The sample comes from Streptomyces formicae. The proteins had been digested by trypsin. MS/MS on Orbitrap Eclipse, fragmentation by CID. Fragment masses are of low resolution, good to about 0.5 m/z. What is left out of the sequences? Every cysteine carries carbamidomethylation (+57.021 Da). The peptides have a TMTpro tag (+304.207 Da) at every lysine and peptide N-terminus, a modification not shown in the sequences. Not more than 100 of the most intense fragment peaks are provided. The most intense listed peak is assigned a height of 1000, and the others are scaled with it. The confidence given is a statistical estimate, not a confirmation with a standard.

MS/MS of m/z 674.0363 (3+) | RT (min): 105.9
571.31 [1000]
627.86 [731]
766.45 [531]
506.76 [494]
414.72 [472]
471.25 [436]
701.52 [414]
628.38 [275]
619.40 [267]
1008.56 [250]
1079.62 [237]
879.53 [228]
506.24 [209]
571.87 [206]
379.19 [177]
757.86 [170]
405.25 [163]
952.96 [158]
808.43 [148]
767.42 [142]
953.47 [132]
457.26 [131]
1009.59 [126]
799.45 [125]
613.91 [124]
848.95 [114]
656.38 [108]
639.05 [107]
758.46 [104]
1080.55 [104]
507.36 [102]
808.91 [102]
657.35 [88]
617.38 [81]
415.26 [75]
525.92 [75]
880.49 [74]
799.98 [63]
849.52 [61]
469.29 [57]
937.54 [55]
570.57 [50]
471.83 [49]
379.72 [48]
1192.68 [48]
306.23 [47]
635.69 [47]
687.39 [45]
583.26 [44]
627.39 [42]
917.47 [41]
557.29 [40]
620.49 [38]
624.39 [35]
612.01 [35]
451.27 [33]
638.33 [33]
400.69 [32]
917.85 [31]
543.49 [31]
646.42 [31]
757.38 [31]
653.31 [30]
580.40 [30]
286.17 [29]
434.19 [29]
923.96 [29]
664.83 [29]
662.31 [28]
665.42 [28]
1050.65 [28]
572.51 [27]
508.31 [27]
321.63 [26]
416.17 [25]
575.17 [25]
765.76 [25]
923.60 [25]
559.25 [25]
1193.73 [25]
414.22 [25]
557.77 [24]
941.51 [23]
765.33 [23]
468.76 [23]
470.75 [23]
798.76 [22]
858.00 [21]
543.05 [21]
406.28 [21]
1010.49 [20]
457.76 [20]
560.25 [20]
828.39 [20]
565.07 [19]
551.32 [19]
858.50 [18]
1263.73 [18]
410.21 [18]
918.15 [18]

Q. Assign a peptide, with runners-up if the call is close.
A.
* EHADALAELFITVMR (0.99)

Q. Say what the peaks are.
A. {"306.23": "y2", "379.19": "b4++", "405.25": "y3", "414.72": "b5++", "434.19": "b1", "471.25": "b6++", "506.24": "y4", "506.76": "b7++", "571.31": "b2 or b8++", "619.40": "y5", "620.49": "y5 isotope", "624.39": "b3-H2O", "627.86": "b9++", "701.52": "b10++", "757.38": "b4", "757.86": "b11++", "766.45": "y6", "767.42": "y6 isotope", "799.45": "b12-H2O++", "808.43": "b12++", "828.39": "b5", "848.95": "b13-H2O++", "858.00": "b13++", "879.53": "y7", "880.49": "y7 isotope", "941.51": "b6", "1008.56": "y8", "1009.59": "y8 isotope", "1079.62": "y9", "1080.55": "y9 isotope", "1192.68": "y10", "1193.73": "y10 isotope", "1263.73": "y11"}

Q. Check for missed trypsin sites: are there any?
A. None were missed.

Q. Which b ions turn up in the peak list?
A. b1, b4, b5, b6, b7, b9, b10, b11, b12 and b13.

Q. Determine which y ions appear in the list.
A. y2, y3, y4, y5, y6, y7, y8, y9, y10 and y11.